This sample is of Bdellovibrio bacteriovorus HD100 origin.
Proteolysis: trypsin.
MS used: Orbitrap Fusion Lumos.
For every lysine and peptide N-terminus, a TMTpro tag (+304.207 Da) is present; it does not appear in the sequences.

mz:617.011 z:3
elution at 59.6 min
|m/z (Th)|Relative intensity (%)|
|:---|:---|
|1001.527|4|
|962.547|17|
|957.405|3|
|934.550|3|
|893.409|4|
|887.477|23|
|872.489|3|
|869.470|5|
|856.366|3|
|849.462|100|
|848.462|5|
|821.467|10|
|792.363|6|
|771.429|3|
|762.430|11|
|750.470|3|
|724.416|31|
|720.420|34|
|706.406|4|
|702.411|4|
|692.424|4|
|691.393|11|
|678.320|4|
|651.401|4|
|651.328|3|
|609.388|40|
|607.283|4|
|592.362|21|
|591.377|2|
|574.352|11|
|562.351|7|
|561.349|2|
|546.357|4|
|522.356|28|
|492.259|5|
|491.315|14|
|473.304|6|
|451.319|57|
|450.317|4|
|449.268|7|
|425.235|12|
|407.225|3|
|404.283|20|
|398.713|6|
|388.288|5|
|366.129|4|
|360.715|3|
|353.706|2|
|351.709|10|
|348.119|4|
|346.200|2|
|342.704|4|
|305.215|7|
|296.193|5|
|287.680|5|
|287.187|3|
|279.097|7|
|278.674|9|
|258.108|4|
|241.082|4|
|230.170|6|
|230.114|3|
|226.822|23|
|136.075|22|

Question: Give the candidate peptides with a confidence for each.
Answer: VSTQEIYDSAK (prob. 0.99)

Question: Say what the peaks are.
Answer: 136.08 (imm. Y), 230.11 (internal TQ), 258.11 (internal QE), 279.10 (internal YD), 296.19 (y3-H2O++), 305.22 (tag ion), 348.12 (internal YDS-H2O), 353.71 (y4-H2O++), 366.13 (internal YDS), 404.28 (b1), 451.32 (y1), 473.30 (b2-H2O), 491.32 (b2), 522.36 (y2), 574.35 (b3-H2O), 591.38 (y3-H2O), 592.36 (b3), 609.39 (y3), 692.42 (a4), 702.41 (b4-H2O), 706.41 (y4-H2O), 720.42 (b4), 724.42 (y4), 821.47 (a5), 849.46 (b5), 869.47 (y5-H2O), 887.48 (y5), 934.55 (a6), 962.55 (b6)
Probable co-eluting peptide: GSIEAMTNAAM[Oxidation]YDR (3+), giving 449.27 (b2), 562.35 (b3), 691.39 (b4), 762.43 (b5), 856.37 (y7), 957.41 (y8)